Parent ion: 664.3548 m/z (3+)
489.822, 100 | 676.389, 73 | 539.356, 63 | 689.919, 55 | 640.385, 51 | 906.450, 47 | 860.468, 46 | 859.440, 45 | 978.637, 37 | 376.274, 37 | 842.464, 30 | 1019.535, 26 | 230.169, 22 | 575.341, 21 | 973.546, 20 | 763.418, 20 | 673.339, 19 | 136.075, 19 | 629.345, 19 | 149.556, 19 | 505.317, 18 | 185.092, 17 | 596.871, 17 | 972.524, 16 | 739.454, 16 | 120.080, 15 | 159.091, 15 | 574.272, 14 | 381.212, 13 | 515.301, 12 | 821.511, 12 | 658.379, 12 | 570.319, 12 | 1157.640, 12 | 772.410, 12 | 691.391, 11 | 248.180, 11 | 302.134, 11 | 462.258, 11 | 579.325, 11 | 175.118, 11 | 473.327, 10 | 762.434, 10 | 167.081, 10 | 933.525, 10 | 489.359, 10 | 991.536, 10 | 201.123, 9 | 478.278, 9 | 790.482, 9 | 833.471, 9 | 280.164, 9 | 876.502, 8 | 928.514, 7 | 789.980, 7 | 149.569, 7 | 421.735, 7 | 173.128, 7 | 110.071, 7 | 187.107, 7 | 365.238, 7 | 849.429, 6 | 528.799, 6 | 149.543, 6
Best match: [+229.1629]-VAN[+0.9840]GGYGGLISVVFHDR (95%)
Modifications: a TMT 6/10/11-plex tag on the N-terminus and deamidation on N3
Precursor error: -2.5 ppm
Intensity explained: 24%
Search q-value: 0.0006
From protein: cystathionine gamma-synthase (CTHT_0048260, G0SAY7)
Location: 514-530
Organism: Chaetomium thermophilum
Peaks accounted for:
110.071  imm(H)
120.080  imm(F)
136.075  imm(Y)
175.118  y1
230.169  intact tag
515.301  b3
574.272  y4
629.345  b5
673.339  y5
772.410  y6
849.429  b7
859.440  y7
906.450  b8
972.524  y8
991.536  a9
1019.535  b9

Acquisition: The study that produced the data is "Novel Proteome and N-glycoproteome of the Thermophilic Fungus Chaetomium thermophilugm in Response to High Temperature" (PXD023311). Sample origin: Thermochaetoides thermophila. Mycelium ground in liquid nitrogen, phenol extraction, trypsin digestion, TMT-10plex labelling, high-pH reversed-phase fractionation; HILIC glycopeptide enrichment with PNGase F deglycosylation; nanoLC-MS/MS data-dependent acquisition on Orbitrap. Experimental condition: strain: CGMCC 3.17990; material: mycelium; medium: CCM medium; time: 3 days growth; temperature: 30, 50 and 55 °C mixed in one TMT set; fraction: 12. The sample was digested using trypsin. Instrument: Q Exactive Plus (fragmentation by HCD).